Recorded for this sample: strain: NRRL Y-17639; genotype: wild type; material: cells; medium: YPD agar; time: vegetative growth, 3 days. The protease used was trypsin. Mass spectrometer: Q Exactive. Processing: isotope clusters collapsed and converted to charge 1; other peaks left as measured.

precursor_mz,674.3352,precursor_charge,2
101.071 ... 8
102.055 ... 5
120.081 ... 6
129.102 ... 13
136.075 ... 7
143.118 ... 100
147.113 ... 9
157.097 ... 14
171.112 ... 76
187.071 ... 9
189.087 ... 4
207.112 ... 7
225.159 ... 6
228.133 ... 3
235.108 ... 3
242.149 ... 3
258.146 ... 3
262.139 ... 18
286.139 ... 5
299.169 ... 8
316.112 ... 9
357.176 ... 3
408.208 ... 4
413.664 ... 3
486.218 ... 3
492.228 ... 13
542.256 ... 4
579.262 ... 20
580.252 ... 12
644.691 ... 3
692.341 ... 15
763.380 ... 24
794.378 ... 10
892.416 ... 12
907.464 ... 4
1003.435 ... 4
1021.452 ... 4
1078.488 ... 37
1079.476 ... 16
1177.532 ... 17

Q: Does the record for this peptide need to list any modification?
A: Negative.

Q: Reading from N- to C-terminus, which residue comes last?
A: Lysine (K)

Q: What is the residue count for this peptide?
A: Residue count: 13.

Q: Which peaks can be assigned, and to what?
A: imm E = 102.055; y1-H2O+ = 129.102; a2+ = 143.118; y1+ = 147.113; internal VG = 157.097; b2+ = 171.112; internal GE = 187.071; internal ST = 189.087; y2+ = 262.139; internal VGE = 286.139; internal GEE = 316.112; y4+ = 492.228; y5+ = 579.262; y6+ = 692.341; y7+ = 763.380; y8+ = 892.416; y9+ = 1021.452; y10+ = 1078.488

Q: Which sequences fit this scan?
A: AVVGEEALSTEDK - high

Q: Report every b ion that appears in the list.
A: b2.

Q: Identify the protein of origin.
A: Vacuolar proton pump subunit B (DASC09_032800, A0AAV5QN39, Saccharomycopsis crataegensis), residues 420 to 432.

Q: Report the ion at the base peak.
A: The annotation at m/z 143.118 is a2+, which stands for the first 2 residues (AV), charge 1+, minus CO.

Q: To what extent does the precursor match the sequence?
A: -0.5 ppm, based on a calculated m/z of 674.3355.